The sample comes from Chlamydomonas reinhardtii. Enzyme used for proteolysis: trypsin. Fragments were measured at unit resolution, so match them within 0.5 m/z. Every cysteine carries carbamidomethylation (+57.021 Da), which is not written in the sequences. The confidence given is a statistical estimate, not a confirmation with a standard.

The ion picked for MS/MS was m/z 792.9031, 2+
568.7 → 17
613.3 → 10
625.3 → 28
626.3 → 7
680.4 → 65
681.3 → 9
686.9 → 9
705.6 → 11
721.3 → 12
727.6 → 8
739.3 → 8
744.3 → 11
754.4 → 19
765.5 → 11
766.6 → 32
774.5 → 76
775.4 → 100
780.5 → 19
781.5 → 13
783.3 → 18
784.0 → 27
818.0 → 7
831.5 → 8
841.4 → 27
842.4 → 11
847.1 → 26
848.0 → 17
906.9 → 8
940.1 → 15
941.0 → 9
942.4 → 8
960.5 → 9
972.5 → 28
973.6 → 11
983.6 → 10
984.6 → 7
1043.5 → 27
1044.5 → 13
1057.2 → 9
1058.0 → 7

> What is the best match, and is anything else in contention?
VLSELAMSEPFSFK
Estimated confidence: firm

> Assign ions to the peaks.
  625.3 y5
  972.5 y8
  1043.5 y9
  784.0 parent-H2O²⁺
  841.4 y7
  754.4 y6
  1044.5 y9 13C
  842.4 y7 13C
  973.6 y8 13C
  613.3 b6
  960.5 b9
  686.9 y12²⁺
  942.4 b9-H2O
  831.5 b8
  626.3 y5 13C

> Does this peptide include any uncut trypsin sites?
There are none.

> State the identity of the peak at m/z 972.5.
At m/z 972.5 the ion is y8, which denotes the last 8 residues (MSEPFSFK), charge 1+.

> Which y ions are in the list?
y5, y6, y7, y8, y9 and y12.

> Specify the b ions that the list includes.
b6, b8 and b9.